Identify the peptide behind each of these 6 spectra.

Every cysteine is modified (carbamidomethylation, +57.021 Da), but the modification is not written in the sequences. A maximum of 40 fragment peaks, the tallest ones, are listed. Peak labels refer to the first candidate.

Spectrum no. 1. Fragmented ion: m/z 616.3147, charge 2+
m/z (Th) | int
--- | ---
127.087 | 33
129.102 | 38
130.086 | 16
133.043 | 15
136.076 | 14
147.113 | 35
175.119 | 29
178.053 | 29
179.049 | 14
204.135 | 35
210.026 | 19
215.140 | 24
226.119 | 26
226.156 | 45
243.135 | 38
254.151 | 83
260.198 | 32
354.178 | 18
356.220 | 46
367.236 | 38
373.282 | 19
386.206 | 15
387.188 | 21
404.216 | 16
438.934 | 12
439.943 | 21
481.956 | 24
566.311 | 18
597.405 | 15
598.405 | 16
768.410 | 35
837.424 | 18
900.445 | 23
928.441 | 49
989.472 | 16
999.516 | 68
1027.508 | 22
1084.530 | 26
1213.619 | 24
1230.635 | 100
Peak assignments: 147.113 y1 +K; 204.135 y2 +G; 566.311 b4; 768.410 b6 +TT; 928.441 b7 +C; 1027.508 b8 +V; 1084.530 b9 +G; 129.102 y1-H2O; 130.086 y1-NH3; 900.445 a7; 999.516 a8; 1230.635 precursor; 133.043 immonium C(cam); 136.076 immonium Y
Rank 1: RFYVTTCVGK at M+1
Probability: 0.90
Other candidates: none close

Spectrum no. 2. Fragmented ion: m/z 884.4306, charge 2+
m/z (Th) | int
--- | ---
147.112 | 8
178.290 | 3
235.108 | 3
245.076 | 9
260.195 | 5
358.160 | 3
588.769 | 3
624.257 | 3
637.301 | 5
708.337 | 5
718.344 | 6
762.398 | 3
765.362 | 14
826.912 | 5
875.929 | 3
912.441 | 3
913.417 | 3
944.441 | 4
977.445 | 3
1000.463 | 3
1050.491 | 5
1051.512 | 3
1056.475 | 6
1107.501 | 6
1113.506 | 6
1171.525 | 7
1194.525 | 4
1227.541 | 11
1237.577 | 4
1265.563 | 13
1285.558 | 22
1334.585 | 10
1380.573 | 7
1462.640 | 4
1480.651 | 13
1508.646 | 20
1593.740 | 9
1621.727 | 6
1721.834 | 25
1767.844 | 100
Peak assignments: 147.112 y1 +K; 260.195 y2 +L; 1050.491 y9; 762.398 y13++; 826.912 y14++ +E; 245.076 b2 +DE; 358.160 b3 +L; 718.344 b6 +GFR; 944.441 b8 +PE; 1107.501 b9 +Y; 1194.525 b10 +S; 1265.563 b11 +A; 1380.573 b12 +S[+27.9949]; 1508.646 b13 +Q; 1621.727 b14 +L; 588.769 b10-H2O++; 1237.577 a11; 1480.651 a13; 1593.740 a14; 875.929 precursor-NH3++; 1767.844 precursor
Rank 1: DELGFRPEYSAS[+27.9949]QLK
Probability: 0.85
Other candidates: other 0.15

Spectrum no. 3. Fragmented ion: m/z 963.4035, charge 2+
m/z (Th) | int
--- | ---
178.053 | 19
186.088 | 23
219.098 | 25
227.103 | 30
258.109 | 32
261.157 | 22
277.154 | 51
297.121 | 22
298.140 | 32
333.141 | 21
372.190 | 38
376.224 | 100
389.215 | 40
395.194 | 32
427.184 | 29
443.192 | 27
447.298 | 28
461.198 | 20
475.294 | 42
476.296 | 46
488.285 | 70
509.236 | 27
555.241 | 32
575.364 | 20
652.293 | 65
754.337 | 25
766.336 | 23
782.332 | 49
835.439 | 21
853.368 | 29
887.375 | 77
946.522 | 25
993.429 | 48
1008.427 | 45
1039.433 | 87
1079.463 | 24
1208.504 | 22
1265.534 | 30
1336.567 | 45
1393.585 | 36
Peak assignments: 219.098 y2 +AE; 333.141 y4 +GG; 461.198 y5 +Q; 887.375 y9; 258.109 b3 +AAD; 652.293 b7; 766.336 b8 +N; 853.368 b9 +S; 1039.433 b11 +S[+27.9949]A; 1265.534 b13 +PE; 1336.567 b14 +A; 443.192 y5-H2O; 186.088 int. GGA; 298.140 int. PAE; 395.194 int. PPAE; 427.184 int. PEAE; 509.236 int. PPAEN; 555.241 int. PEAEQ
Rank 1: AADPPAENSS[+27.9949]APEAEQGGAE
Probability: 0.85
Other candidates: other 0.15

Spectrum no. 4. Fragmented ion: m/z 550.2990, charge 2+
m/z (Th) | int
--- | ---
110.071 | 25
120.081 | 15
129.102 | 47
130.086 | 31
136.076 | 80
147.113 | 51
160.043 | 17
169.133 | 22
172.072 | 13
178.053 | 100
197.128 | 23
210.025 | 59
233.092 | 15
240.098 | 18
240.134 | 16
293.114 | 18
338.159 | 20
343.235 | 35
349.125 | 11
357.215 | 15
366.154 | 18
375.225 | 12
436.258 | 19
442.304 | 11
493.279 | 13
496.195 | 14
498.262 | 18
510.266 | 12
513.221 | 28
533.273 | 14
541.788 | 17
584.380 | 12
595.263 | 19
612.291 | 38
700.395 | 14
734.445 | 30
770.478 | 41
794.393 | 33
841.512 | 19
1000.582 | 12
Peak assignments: 147.113 y1 +K; 375.225 y3 +S[+27.9949]I; 734.445 y6 +FVI; 436.258 y7++ +H; 493.279 y9++ +GG; 172.072 b2 +NG; 366.154 b4 +GH; 513.221 b5 +F; 612.291 b6 +V; 129.102 y1-H2O; 130.086 y1-NH3; 357.215 y3-H2O; 349.125 b4-NH3; 496.195 b5-NH3; 595.263 b6-NH3; 338.159 a4; 541.788 precursor-NH3++; 110.071 immonium H; 120.081 immonium F
Rank 1: NGGHFVIS[+27.9949]IK
Probability: 0.85
Other candidates: other 0.15

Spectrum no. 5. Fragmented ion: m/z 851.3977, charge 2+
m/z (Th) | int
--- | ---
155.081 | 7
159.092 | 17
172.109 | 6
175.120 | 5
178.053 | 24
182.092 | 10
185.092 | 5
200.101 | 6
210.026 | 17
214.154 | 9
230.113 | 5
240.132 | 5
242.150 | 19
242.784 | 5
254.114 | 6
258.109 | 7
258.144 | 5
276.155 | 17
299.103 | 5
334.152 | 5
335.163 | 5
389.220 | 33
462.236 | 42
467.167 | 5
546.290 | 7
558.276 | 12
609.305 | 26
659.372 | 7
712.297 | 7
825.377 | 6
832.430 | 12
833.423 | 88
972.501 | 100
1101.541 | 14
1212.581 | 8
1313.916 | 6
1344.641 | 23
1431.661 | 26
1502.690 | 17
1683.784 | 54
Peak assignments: 175.120 y1 +R; 546.290 y4 +EEL; 659.372 y5 +L; 972.501 y8 +PSE; 1101.541 y9 +E; 1344.641 y11 +S[+27.9949]Q; 1431.661 y12 +S; 1502.690 y13 +A; 200.101 b2 +QA; 1212.581 y10-NH3; 182.092 b2-H2O; 254.114 b3-NH3; 712.297 b7-H2O; 172.109 a2; 230.113 int. AAS
Rank 1: QAASS[+27.9949]QEPSELEELR
Probability: 0.85
Other candidates: other 0.15

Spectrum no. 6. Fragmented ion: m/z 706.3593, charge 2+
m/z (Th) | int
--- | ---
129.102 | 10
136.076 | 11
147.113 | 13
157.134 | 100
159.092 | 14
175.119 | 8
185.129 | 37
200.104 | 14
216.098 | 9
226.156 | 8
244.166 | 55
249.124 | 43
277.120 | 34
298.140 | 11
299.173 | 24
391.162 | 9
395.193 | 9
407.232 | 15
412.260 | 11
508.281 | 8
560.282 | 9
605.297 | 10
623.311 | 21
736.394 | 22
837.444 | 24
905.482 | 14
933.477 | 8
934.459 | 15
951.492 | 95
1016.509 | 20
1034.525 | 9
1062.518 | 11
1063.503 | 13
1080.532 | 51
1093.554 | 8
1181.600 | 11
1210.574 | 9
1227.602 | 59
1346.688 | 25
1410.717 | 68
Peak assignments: 147.113 y1 +K; 244.166 y2 +P; 407.232 y3 +Y; 508.281 y4 +T; 623.311 y5 +S[+27.9949]; 736.394 y6 +L; 837.444 y7 +T; 951.492 y8 +N; 1080.532 y9 +E; 1227.602 y10 +F; 185.129 b2 +AI; 129.102 y1-H2O; 226.156 y2-H2O; 605.297 y5-H2O; 933.477 y8-H2O; 934.459 y8-NH3; 1062.518 y9-H2O; 1063.503 y9-NH3; 1210.574 y10-NH3; 157.134 a2; 216.098 int. NT; 249.124 int. FE-CO; 277.120 int. FE; 391.162 int. FEN; 136.076 immonium Y
Rank 1: AIFENTLS[+27.9949]TYPK
Probability: 0.85
Other candidates: other 0.15

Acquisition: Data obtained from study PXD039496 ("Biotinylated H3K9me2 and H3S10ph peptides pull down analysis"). This sample is of Mus musculus origin. For digestion, trypsin was used. Data acquired on Orbitrap Fusion Lumos. The software merged each recognised isotope cluster into one peak at charge 1.